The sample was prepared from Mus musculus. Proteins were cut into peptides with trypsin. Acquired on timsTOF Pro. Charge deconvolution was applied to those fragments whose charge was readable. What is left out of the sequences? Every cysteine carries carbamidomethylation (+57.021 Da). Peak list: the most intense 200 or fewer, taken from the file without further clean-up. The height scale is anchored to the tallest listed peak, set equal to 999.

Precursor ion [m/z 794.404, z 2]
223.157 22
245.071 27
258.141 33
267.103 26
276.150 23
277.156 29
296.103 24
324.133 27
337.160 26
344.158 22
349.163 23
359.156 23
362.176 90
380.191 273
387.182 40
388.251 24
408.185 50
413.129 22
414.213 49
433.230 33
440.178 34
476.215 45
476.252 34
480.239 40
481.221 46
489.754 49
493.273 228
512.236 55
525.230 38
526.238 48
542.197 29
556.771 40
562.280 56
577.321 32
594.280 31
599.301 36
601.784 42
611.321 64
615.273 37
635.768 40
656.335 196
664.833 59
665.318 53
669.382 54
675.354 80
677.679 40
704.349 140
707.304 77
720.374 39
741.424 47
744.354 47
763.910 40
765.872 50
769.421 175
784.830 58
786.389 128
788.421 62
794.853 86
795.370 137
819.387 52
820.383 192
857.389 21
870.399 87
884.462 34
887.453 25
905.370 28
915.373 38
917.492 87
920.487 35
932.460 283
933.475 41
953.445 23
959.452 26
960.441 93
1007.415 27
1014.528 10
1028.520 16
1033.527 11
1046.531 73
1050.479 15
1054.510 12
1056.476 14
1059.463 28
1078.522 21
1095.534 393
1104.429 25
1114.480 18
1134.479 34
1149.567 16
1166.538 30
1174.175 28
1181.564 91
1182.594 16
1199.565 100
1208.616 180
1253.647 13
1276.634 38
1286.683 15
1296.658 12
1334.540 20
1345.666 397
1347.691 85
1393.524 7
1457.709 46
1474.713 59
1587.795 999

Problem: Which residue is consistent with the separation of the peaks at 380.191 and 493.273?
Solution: The match is leucine or isoleucine (L/I): gap 113.082, residue mass 113.084.

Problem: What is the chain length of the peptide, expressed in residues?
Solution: Length: 13 residues.

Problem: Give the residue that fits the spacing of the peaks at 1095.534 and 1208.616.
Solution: It works out to 113.082, which fits leucine or isoleucine (L/I) (residue mass 113.084).

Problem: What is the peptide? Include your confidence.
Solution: LEHLYLN[Deamidated]NNSIEK [98%]

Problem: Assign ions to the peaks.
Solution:
258.141	y_2-H2O
276.150	y_2
277.156	internal-LY
362.176	b_3-H2O
380.191	b_3
414.213	internal-HLY
493.273	b_4
556.771	b_9²⁺
656.335	b_5
664.833	y_11-NH3²⁺
704.349	y_6
741.424	a_6
769.421	b_6
819.387	y_7
884.462	b_7
932.460	y_8
1078.522	y_9-NH3
1095.534	y_9
1181.564	b_10-H2O
1199.565	b_10
1208.616	y_10
1345.666	y_11
1457.709	y_12-NH3
1474.713	y_12
1587.795	precursor

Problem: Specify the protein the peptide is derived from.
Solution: Prolargin (Prelp, Q9JK53), residues 309 to 321.

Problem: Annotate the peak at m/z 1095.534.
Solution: The peak at m/z 1095.534 is y_9: the last 9 residues (YLNNNSIEK), charge 1+.

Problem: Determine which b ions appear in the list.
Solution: b3, b4, b5, b6, b7, b9 and b10.